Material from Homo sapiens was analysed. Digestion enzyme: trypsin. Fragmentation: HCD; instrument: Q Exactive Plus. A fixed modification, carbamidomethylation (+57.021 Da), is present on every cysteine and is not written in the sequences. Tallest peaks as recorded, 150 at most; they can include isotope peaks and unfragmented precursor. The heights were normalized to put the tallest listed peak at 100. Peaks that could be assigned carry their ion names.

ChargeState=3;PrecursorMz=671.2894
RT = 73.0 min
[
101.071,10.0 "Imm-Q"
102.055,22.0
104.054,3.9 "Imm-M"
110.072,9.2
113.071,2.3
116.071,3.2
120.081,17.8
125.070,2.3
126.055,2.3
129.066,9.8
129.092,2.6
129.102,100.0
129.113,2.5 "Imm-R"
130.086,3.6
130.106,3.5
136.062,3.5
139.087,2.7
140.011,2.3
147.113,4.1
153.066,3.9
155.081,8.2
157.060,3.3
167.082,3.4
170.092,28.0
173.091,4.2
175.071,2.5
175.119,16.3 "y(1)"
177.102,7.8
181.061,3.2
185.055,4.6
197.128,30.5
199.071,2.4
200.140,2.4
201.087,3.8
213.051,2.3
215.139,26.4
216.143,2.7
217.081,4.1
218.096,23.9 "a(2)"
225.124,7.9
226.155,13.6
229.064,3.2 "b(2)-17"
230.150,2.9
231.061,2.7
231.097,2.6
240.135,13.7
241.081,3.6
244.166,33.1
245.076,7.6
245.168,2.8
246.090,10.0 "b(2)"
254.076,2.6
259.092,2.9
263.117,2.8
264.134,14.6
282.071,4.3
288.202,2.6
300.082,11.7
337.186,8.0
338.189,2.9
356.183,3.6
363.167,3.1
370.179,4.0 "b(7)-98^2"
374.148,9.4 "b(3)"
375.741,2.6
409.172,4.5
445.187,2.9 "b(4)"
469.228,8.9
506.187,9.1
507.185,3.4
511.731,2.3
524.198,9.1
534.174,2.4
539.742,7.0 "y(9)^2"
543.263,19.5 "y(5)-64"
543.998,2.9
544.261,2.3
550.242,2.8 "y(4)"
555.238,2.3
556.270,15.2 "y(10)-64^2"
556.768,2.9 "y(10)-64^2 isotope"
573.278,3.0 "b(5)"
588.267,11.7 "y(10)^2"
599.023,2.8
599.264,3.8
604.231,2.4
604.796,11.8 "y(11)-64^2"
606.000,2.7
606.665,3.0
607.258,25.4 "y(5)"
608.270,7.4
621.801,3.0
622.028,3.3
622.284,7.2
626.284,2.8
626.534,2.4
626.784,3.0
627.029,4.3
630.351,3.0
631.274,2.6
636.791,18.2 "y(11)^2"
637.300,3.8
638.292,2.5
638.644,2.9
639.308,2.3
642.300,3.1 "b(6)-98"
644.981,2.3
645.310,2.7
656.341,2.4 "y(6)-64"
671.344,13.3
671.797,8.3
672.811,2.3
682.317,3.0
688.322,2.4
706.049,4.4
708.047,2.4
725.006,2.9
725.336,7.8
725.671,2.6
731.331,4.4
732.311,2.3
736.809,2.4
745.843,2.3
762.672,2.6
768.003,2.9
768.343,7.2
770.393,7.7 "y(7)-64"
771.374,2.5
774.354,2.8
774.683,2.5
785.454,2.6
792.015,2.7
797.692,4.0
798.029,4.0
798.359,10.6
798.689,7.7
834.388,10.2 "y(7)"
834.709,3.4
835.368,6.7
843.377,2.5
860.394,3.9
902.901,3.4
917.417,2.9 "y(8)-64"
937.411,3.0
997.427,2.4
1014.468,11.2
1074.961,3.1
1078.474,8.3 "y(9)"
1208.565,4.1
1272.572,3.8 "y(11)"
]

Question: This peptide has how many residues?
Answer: The peptide has 17 residues.

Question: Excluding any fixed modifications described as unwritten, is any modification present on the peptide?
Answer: Yes, as follows: phosphorylation on S6, oxidation on M10 and oxidation on M14.

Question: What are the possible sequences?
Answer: NMQAKS[+79.9663]PPPM[+15.9949]NLGM[+15.9949]NNR (high, 99%)

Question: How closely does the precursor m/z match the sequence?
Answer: Since the calculated m/z is 671.2898, the error works out to -0.6 ppm.